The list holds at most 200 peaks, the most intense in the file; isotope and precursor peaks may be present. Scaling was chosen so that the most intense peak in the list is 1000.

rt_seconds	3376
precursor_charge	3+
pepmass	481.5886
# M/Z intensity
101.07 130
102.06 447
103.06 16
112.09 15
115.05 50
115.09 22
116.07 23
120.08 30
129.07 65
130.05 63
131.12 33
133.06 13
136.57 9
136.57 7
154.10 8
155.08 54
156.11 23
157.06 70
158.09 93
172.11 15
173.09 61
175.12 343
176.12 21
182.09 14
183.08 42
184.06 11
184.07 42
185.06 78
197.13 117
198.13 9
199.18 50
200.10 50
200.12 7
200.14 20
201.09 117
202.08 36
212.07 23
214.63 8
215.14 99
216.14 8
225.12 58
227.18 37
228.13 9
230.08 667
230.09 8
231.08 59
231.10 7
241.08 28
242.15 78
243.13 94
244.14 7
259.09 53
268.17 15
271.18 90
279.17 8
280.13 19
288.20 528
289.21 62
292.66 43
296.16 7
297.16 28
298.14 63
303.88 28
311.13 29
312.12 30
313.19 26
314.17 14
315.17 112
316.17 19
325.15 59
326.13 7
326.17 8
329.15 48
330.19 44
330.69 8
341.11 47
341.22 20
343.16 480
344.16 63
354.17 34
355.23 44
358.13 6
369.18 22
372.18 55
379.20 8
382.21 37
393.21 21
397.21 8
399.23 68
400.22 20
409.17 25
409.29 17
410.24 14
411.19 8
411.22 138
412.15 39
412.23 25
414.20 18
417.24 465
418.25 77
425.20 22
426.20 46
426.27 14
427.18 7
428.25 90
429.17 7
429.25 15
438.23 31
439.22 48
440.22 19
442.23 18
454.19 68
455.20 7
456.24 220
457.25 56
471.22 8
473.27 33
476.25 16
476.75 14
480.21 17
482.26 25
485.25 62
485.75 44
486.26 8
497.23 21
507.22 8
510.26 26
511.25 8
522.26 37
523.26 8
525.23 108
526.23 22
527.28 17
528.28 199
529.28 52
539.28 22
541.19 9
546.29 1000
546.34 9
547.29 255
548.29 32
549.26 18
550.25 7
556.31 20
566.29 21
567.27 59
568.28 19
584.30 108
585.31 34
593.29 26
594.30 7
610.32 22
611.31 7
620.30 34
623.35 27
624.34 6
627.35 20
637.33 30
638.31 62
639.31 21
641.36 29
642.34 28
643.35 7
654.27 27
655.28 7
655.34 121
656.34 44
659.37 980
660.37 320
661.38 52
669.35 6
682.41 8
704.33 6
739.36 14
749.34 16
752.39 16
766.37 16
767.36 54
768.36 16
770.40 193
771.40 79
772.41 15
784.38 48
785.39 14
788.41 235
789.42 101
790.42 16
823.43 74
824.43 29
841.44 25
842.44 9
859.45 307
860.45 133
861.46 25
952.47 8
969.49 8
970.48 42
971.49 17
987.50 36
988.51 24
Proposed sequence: NN(deam)LLQAELEELR
Probability correct: 60%
Runners-up: N(deam)NLLQAELEELR 35%
Observed mass: 1441.744 Da
Explained peaks, taking the likeliest candidate:
546.29	y4+
659.37	y5+
230.08	b2+
288.20	y2+
343.16	b3+
417.24	y3+
102.06	immonium E
175.12	y1+
660.37	y5+ 13C
859.45	y7+
547.29	y4+ 13C
788.41	y6+
456.24	b4+
528.28	y4-H2O+
770.40	y6-H2O+
860.45	y7+ 13C
101.07	immonium Q
655.34	b6+
201.09	internal-AE
315.17	a3+
584.30	b5+
789.42	y6+ 13C
215.14	internal-EL-CO
243.13	internal-EL
158.09	y1-NH3+
428.25	a4+
271.18	y2-NH3+
771.40	y6-H2O+ 13C
242.15	internal-LQ
418.25	y3+ 13C
399.23	y3-H2O+
344.16	b3+ 13C
638.31	b6-NH3+
289.21	y2+ 13C
485.25	y8-H2O++
173.09	internal-AE-CO
231.08	b2+ 13C
325.15	b3-H2O+
567.27	b5-NH3+
225.12	internal-EL-H2O
457.25	b4+ 13C
372.18	internal-ELE
767.36	b7-NH3+
259.09	internal-EE
661.38	y5+ 13C2
529.28	y4-H2O+ 13C
200.10	internal-QA
199.18	internal-LL-CO
439.22	b4-NH3+
329.15	internal-QAE
784.38	b7+
656.34	b6+ 13C
485.75	y8-H2O++ 13C
330.19	y5++
355.23	internal-LLQ
970.48	y8-NH3+
183.08	internal-AE-H2O
227.18	internal-LL
987.50	y8+
202.08	a2+
585.31	b5+ 13C
354.17	internal-ELE-H2O
548.29	y4+ 13C2
438.23	b4-H2O+
637.33	b6-H2O+
311.13	internal-QAE-H2O
641.36	y5-H2O+
642.34	y5-NH3+
241.08	internal-EE-H2O
313.19	internal-LQA
841.44	y7-H2O+
861.46	y7+ 13C2
988.51	y8+ 13C
212.07	b2-H2O+
566.29	b5-H2O+
176.12	y1+ 13C
639.31	b6-NH3+ 13C
400.22	y3-NH3+
556.31	a5+
627.35	a6+
316.17	a3+ 13C
440.22	b4-NH3+ 13C
568.28	b5-NH3+ 13C
442.23	internal-LQAE
971.49	y8-NH3+ 13C
766.37	b7-H2O+
103.06	immonium E 13C
768.36	b7-NH3+ 13C
790.42	y6+ 13C2
772.41	y6-H2O+ 13C2
112.09	immonium R-NH3
172.11	internal-QA-CO
429.25	a4+ 13C
314.17	internal-AEL
785.39	b7+ 13C
426.27	internal-LLQA
842.44	y7-H2O+ 13C
969.49	y8-H2O+
330.69	y5++ 13C
216.14	internal-EL-CO 13C
486.26	y8-H2O++ 13C2
244.14	internal-EL 13C
643.35	y5-NH3+ 13C
200.12	y3-H2O++
296.16	internal-AEL-H2O
231.10	internal-EE-CO
326.13	b3-NH3+

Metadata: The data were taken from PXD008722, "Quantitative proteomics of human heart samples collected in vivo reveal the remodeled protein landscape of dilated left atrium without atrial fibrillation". The sample material stems from Homo sapiens. For digestion, trypsin was used. MS instrument: Q Exactive | fragmentation: HCD.